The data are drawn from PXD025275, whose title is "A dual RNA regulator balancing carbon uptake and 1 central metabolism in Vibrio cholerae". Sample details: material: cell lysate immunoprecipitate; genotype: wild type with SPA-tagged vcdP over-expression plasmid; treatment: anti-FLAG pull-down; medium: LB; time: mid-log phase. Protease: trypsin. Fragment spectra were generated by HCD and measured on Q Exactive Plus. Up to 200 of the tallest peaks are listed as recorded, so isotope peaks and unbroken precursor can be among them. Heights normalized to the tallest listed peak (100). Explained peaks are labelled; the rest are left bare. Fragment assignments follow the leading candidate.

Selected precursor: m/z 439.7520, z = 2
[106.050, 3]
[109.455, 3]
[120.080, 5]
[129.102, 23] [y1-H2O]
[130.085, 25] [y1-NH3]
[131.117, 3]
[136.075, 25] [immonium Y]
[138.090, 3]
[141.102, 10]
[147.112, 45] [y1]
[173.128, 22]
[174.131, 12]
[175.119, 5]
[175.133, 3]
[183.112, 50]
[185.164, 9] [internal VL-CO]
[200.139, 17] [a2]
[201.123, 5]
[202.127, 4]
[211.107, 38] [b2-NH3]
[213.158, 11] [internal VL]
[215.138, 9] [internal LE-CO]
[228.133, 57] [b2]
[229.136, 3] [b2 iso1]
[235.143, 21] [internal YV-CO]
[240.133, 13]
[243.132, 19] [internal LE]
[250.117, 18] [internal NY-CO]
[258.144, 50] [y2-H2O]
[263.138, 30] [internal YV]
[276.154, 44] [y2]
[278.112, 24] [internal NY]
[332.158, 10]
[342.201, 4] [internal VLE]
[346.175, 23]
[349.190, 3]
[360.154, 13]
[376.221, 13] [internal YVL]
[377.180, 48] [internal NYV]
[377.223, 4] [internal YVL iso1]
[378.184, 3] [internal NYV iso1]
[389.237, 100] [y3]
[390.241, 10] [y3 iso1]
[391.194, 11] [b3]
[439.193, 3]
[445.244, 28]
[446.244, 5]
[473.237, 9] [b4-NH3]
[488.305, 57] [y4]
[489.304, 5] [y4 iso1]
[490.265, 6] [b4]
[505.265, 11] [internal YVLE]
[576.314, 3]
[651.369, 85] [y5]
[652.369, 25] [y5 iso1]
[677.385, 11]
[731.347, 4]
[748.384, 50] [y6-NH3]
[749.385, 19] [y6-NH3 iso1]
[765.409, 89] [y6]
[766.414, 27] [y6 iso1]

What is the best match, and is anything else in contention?
LNYVLEK, almost certain, 99%

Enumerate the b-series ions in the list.
b2, b3 and b4.

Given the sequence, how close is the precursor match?
The theoretical m/z is 439.7527, which gives an error of -1.7 ppm.

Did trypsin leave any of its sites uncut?
Zero missed sites.

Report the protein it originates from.
Ubiquinone biosynthesis O-methyltransferase (ubiG, Q9KSJ9), residues 50 to 56.